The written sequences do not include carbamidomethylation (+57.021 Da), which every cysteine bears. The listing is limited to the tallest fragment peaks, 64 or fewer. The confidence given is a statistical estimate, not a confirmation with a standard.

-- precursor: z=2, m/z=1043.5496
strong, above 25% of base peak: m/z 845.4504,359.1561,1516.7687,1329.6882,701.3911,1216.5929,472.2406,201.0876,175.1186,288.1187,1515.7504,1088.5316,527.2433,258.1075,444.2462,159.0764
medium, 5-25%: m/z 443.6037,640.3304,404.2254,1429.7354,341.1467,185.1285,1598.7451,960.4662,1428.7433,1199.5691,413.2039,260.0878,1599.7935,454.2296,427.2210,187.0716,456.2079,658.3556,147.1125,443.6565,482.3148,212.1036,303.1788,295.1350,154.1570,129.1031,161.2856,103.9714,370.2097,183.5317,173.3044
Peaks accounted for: 175.1186 y1 | 303.1788 y2 | 404.2254 y3 | 701.3911 y6 | 845.4504 y8 | 960.4662 y9 | 1088.5316 y10 | 1216.5929 y11 | 1428.7433 y13 | 159.0764 b2 | 288.1187 b3 | 359.1561 b4 | 472.2406 b5 | 1199.5691 y11-NH3 | 341.1467 b4-H2O | 454.2296 b5-H2O | 640.3304 b7-H2O | 444.2462 a5 | 185.1285 internal-AL | 187.0716 internal-GE | 201.0876 internal-EA | 258.1075 internal-GEA | 260.0878 internal-DGS | 370.2097 internal-LQQ | 1429.7354 y13 M+1
Candidates, best first:
1) TGEALVSVLQQDGSPSITQR - confident, 99%
Modifications: none | Calculated monoisotopic mass: 2085.0702 Da | Matched intensity: 67% | Protein: Helicase HerA-like C-terminal domain-containing protein (HMPREF9195_00326, A0AA87NRK9)

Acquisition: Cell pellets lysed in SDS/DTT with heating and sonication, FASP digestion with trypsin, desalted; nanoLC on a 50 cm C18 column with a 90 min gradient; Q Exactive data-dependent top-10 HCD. Conditions of this sample: material: cell pellet. enzyme=trypsin. Instrument: Q Exactive.